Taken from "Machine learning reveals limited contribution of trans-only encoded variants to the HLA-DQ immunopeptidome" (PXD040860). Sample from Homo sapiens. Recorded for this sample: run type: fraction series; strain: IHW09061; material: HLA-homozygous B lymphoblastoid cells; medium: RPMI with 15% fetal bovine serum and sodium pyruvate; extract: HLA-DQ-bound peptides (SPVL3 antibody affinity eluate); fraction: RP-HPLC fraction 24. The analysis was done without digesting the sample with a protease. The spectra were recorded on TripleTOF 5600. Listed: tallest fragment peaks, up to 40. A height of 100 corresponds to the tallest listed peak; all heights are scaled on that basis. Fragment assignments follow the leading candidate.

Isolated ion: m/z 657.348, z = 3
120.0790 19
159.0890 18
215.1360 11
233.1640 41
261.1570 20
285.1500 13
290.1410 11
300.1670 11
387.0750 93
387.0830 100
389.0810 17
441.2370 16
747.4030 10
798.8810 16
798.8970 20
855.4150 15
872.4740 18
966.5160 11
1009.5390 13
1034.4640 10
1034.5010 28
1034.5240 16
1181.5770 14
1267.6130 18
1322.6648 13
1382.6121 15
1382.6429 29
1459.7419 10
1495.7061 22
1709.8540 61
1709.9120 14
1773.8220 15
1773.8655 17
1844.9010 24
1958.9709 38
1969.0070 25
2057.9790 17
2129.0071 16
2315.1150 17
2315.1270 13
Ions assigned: 290.14 y2 +DR; 747.40 y6; 1034.50 y9 +GTE; 1181.58 y10 +F; 1382.64 y12 +NS; 1495.71 y13 +I; 798.90 y14^2+ +T; 1709.85 y15 +I; 855.42 y15^2+; 261.16 b2 +FI; 233.16 a2; 120.08 immonium F
Ranked matches: {"FIITINSFGTELSKEDR": 0.45, "FIITLNSFGTELSKEDR": 0.45}
Neutral mass: 1969.022 Da